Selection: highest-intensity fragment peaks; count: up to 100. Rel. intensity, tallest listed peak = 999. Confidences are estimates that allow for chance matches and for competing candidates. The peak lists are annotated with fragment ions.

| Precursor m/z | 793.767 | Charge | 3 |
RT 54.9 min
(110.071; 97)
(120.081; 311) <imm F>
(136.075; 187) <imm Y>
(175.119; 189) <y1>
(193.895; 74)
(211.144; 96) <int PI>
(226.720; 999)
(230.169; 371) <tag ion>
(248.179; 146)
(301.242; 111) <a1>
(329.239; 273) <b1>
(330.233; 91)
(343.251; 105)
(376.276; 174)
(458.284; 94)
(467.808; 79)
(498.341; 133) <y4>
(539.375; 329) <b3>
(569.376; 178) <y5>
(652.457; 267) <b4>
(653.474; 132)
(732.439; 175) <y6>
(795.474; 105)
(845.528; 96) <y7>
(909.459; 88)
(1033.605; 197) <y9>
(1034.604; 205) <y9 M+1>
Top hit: (+229.16)-VPIIC(+57.02)TGNDFSTLYAPLIR, 99%
Chemical formula: C106[13C]4H176N25[15N]O30S | Theoretical neutral mass: 2378.2871 Da | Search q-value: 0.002

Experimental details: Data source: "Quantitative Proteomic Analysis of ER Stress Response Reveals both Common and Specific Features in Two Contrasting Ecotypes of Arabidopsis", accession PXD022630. The sample was obtained from Arabidopsis thaliana. The sample: material: whole seedlings. The protein sample was treated with trypsin for digestion. Note that the data were acquired on Q Exactive with HCD fragmentation.